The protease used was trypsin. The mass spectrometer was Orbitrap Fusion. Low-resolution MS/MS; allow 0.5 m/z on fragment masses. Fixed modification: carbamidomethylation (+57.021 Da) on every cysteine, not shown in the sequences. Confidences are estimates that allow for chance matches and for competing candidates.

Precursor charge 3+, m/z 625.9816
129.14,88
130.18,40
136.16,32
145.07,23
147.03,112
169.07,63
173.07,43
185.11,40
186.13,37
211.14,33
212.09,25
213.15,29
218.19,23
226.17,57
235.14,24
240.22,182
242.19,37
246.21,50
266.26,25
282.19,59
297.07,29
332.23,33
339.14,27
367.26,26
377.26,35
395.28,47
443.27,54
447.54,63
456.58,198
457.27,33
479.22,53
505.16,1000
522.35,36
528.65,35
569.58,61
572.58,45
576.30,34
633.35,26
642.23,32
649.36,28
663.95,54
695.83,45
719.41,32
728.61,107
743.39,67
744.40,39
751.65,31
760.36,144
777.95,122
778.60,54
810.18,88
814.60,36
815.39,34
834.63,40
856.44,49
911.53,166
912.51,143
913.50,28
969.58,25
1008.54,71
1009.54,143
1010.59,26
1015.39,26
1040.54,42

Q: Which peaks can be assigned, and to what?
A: [(505.16, "y4"), (240.22, "b3-H2O"), (760.36, "y7 or y13++"), (147.03, "y1"), (810.18, "y14++"), (129.14, "y1-H2O"), (743.39, "y7-NH3"), (246.21, "y2"), (695.83, "y12++"), (744.40, "y7-NH3 13C"), (377.26, "y3"), (576.30, "y5"), (339.14, "b4-H2O"), (633.35, "b6"), (145.07, "b2")]

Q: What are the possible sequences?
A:
1. GSLVEM[+15.9949]RPDDLAAQMVK: near certain

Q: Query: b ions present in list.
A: b2 and b6.

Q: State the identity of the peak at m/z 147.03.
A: Ion y1 is the peak at m/z 147.03: the last residue (K), charge 1+.

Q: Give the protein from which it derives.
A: Beta-ketoadipyl CoA thiolase (MSMEG_5273, A0R2Y1), residues 20 to 36.